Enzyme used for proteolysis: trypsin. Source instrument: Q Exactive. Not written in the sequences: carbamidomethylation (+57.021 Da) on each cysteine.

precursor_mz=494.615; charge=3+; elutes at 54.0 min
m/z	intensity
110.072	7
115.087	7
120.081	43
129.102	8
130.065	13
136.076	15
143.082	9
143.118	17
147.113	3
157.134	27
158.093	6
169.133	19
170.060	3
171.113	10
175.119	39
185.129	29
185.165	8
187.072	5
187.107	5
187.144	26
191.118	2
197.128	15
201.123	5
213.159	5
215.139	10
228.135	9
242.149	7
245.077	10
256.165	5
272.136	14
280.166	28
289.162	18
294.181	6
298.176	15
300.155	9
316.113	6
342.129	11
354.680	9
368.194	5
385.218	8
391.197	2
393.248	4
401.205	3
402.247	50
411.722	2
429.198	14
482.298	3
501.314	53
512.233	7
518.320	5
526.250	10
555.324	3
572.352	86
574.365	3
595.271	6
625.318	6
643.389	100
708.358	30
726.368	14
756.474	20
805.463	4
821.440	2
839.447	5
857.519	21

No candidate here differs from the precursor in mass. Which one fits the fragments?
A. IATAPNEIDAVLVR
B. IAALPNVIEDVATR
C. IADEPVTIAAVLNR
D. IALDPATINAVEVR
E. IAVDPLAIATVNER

Answer: C

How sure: almost certain, 99%
Ions assigned: 643.39 y6+, 572.35 y5+, 501.31 y4+, 402.25 y3+, 175.12 y1+, 708.36 b7-H2O+, 185.13 b2+, 280.17 int PVT-H2O, 157.13 a2+, 187.14 int TI-CO, 857.52 y8+, 756.47 y7+, 169.13 int PV-CO, 289.16 y2+, 143.12 int AV-CO, 298.18 int PVT, 197.13 int PV, 429.20 b4+, 726.37 b7+, 272.14 y2-NH3+, 342.13 int DEP, 245.08 int DE, 526.25 b5+, 215.14 int TI, 171.11 int AV, 300.16 b3+, 143.08 int AA, 228.14 int LN, 385.22 y3-NH3+, 185.17 int VL-CO, 115.09 int AA-CO, 242.15 int AAV, 316.11 int ADE, 625.32 b6+, 158.09 y1-NH3+, 201.12 int VT, 213.16 int VL, 187.07 int AD, 518.32 y10-H2O++, 256.17 int IAA, 839.45 b8+, 482.30 int PVTIA, 401.21 a4+, 555.32 y5-NH3+, 821.44 b8-H2O+